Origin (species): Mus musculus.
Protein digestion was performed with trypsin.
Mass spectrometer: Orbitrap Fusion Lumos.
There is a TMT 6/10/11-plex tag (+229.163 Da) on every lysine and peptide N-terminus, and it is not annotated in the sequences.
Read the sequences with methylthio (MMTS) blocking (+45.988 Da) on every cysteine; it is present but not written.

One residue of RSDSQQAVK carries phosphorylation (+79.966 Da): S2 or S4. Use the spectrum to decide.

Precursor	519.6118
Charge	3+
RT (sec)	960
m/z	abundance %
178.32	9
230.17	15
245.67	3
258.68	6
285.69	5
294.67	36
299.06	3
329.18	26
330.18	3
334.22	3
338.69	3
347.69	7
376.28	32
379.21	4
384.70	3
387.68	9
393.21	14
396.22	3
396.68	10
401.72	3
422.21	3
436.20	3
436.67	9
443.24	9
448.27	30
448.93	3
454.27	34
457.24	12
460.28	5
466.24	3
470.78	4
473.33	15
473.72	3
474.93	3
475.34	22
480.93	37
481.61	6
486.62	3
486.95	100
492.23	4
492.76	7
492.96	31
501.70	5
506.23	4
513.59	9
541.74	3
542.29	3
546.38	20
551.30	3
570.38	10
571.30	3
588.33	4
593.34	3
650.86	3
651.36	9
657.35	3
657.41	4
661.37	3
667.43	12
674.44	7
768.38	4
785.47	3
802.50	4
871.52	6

When tested against b3(2+) at 294.67 and b3 at 588.33, the placement at S4 holds and the placement at S2 does not. It is on S4, making the peptide RSDS(+79.97)QQAVK.

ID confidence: very strong
Fragment annotation: tag ion 230.17, b3(2+) 294.67, b4-H3PO4(2+) 329.18, y1 376.28, b5-H3PO4(2+) 393.21, b6-H3PO4(2+) 457.24, y2 475.34, p-H3PO4(3+) 486.95, b7-H3PO4(2+) 492.76, b6(2+) 506.23, b7(2+) 541.74, b8-H3PO4(2+) 542.29, y3 546.38, b3-NH3 571.30, b3 588.33, b4-H3PO4 657.35, y4-NH3 657.41, y4 674.44, y5-NH3 785.47, y5 802.50, y6-H3PO4 871.52